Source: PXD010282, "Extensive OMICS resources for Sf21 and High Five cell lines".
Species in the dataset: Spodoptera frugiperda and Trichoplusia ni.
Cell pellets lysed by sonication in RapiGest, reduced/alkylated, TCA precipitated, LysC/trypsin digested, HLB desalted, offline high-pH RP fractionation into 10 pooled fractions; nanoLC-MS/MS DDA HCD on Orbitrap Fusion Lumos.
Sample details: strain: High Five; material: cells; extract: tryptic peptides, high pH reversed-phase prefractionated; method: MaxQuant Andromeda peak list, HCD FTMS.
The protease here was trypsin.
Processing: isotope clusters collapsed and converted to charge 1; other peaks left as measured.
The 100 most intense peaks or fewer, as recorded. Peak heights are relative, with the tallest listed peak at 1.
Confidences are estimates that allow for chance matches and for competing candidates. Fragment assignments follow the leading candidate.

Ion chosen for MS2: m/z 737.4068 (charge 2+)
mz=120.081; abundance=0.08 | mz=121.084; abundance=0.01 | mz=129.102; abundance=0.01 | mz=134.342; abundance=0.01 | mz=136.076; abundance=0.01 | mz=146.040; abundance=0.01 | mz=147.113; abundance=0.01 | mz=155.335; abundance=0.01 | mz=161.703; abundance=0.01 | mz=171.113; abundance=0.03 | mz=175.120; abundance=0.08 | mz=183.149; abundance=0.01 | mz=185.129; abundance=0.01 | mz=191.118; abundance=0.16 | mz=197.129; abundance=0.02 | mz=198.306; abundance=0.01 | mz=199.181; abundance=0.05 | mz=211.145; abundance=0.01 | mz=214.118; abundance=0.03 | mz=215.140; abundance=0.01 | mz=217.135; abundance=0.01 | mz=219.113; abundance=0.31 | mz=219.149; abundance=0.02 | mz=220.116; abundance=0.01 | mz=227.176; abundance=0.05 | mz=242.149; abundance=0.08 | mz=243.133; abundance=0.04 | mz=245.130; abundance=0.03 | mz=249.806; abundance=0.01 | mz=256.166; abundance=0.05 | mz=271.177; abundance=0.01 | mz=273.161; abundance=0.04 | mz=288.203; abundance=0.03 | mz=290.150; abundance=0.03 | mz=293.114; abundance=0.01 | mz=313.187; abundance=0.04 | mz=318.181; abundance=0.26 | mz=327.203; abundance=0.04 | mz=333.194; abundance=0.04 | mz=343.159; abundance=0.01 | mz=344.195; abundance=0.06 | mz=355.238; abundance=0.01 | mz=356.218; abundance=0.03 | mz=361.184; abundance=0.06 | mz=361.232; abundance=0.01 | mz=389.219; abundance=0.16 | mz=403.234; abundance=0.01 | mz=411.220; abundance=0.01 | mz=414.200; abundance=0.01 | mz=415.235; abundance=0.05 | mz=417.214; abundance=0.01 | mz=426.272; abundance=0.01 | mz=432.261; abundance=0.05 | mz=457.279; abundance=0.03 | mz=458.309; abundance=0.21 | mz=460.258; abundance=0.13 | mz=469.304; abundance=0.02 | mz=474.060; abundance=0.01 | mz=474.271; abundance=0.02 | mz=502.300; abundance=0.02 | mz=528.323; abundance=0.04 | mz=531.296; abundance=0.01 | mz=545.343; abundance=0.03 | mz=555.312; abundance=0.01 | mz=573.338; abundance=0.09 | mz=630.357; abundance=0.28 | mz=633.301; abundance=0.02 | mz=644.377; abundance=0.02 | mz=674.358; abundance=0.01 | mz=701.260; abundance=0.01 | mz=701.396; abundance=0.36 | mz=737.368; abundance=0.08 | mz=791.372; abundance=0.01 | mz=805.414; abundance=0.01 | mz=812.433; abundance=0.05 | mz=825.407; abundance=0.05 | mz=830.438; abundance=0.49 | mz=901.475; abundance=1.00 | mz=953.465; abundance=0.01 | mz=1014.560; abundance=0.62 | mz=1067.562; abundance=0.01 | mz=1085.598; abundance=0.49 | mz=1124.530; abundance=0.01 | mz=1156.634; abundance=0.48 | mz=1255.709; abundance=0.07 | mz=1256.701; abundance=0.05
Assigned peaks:
175.120: y1
288.203: y2
458.309: y4
630.357: y6
701.396: y7
830.438: y8
1014.560: y10
1085.598: y11
1156.634: y12
1255.709: y13
219.113: b2
318.181: b3
389.219: b4
460.258: b5
573.338: b6
644.377: b7
901.475: b10
271.177: y2-NH3
812.433: y8-H2O
191.118: a2
432.261: a5
545.343: a6
171.113: VA internal
185.129: AL internal
242.149: VAA internal
256.166: AAL internal
327.203: AALA internal
343.159: GDAV internal
120.081: immonium F
121.084: immonium F 13C
220.116: b2 13C
Match: AFVAALAEAGDAVLR - secure, 99%
Modifications: none; Calculated monoisotopic mass: 1472.7987 Da; Protein match: Serine/threonine-protein kinase 10-like (LOC113505713, A0A7E5WVK8); Measured neutral mass: 1472.799 Da